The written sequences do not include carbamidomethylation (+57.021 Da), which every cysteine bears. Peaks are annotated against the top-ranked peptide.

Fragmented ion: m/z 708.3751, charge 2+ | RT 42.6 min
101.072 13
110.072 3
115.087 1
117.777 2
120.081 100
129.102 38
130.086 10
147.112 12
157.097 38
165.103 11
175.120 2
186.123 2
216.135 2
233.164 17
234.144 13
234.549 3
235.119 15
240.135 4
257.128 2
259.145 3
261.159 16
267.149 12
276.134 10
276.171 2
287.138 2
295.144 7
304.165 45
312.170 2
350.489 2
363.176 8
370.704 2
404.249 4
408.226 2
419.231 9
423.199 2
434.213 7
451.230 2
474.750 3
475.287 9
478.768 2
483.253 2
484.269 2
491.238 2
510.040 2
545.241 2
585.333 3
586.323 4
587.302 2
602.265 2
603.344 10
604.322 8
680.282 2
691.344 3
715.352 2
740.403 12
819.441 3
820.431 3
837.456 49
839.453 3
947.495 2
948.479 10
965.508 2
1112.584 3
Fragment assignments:
101.072,Q immonium
110.072,H immonium
120.081,F immonium
129.102,a1
130.086,y1-NH3
147.112,y1
157.097,b1
216.135,y2-H2O
234.144,y2
235.119,int(PH)
267.149,int(FF-CO)
276.134,int(FQ)
276.171,a2
295.144,int(FF)
304.165,b2
363.176,int(QPH)
370.704,y7++
404.249,y4
419.231,y8++
423.199,int(FFQ)
434.213,int(PHQA)
451.230,b3
474.750,y9-NH3++
475.287,y5
491.238,int(QPHQ)
585.333,y6-H2O
586.323,y6-NH3
603.344,y6
604.322,int(PHQAGL)
740.403,y7
819.441,y8-H2O
820.431,y8-NH3
837.456,y8
947.495,y9-H2O
948.479,y9-NH3
965.508,y9
1112.584,y10
Proposed peptide: (+43.01)-LFFQPHQAGLSK (0.99)
Modifications: carbamylation on the N-terminus
Formula: C66H98N18O17
Precursor mass error: -0.1 ppm
Matched intensity: 83%
Bonds covered: 10 of 11
Species: Homo sapiens
Neutral mass: 1414.736 Da

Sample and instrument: Taxonomy: Homo sapiens. The sample: material: lung tissue; clinical group: lung squamous cell carcinoma tumor; method: label-free LC-MS/MS, Q Exactive, basic reversed-phase fractionation; fraction: bRPLC fraction 10. The enzyme used for digestion was trypsin. Fragmentation was carried out by HCD.